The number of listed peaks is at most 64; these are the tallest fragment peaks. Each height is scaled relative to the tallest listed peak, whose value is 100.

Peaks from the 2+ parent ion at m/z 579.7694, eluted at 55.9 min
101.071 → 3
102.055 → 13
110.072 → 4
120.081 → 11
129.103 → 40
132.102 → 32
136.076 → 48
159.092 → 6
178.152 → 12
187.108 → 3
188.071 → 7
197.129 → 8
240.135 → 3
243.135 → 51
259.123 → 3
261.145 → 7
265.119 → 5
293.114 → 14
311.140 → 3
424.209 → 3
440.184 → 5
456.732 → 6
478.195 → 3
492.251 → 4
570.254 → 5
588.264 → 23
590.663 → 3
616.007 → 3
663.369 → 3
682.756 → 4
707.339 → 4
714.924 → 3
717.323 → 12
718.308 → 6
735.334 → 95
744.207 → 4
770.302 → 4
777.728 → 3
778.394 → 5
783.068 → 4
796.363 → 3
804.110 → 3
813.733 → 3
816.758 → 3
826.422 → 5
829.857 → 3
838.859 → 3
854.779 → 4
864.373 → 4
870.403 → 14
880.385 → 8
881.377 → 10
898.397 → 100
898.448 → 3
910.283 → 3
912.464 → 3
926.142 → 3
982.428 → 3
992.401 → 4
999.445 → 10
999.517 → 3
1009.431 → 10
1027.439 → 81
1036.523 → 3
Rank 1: KENSEFYEL
P(correct): 99%
Not ruled out: -
PTMs: none
Monoisotopic mass: 1157.5241 Da
Matched intensity: 76%
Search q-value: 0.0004
Protein match: Single-minded homolog 1 (SIM1, P81133)
Species: Homo sapiens
Peak annotations:
102.06  immonium E
120.08  immonium F
132.10  y1
136.08  immonium Y
240.14  b2-H2O
243.14  y2-H2O
261.15  y2
265.12  int YE-CO
293.11  int YE
311.14  int FY
424.21  y3
440.18  int EFY
478.20  int NSEF
570.25  b5-H2O
588.26  b5
707.34  a6
717.32  b6-H2O
718.31  b6-NH3
735.33  b6
870.40  a7
880.39  b7-H2O
881.38  b7-NH3
898.40  b7
999.45  a8
1009.43  b8-H2O
1027.44  b8

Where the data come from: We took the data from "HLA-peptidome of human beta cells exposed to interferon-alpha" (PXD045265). The sample under study is from Homo sapiens. Experimental condition: strain: ECN90 beta-cell line; material: pancreatic beta cells; treatment: interferon-alpha; fraction: even HPLC fractions pool. The samples were not digested with a protease. Recorded on Q Exactive HF.